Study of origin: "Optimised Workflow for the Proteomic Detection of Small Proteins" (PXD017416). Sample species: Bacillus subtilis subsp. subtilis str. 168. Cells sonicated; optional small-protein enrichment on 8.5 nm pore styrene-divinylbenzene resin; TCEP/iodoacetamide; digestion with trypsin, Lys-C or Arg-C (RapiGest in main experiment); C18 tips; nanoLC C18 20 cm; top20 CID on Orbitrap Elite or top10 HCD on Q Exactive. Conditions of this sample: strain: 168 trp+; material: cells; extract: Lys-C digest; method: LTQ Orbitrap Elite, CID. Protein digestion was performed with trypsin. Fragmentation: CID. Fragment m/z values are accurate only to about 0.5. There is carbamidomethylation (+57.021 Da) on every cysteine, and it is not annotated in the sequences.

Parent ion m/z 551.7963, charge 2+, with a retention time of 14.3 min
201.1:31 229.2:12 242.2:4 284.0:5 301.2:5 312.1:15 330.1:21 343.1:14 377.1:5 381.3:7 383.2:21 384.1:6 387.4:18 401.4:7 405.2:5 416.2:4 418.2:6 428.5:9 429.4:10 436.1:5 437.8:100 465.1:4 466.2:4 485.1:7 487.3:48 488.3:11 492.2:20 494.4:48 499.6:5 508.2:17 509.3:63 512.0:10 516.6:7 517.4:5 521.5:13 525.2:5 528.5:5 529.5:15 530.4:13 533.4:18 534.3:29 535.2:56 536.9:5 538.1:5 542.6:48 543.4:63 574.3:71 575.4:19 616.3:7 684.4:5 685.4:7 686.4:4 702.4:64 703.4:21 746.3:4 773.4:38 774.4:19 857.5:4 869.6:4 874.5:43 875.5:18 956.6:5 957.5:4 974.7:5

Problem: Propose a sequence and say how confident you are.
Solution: DITAQSPRSK
Est. probability: 0.99

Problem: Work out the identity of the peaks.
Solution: y8²⁺ 437.8 | y5 574.3 | y6 702.4 | y9²⁺ 494.4 | parent-H2O²⁺ 542.6 | y4 487.3 | y8 874.5 | y7 773.4 | a2 201.1 | y6 isotope 703.4 | b4-H2O 383.2 | b3 330.1 | y7 isotope 774.4 | y5 isotope 575.4 | y8 isotope 875.5 | y7²⁺ 387.4 | b3-H2O 312.1 | b2 229.2 | y4 isotope 488.3 | b6 616.3 | y6-H2O 684.4 | b9 956.6 | b8 869.6 | y8-NH3 857.5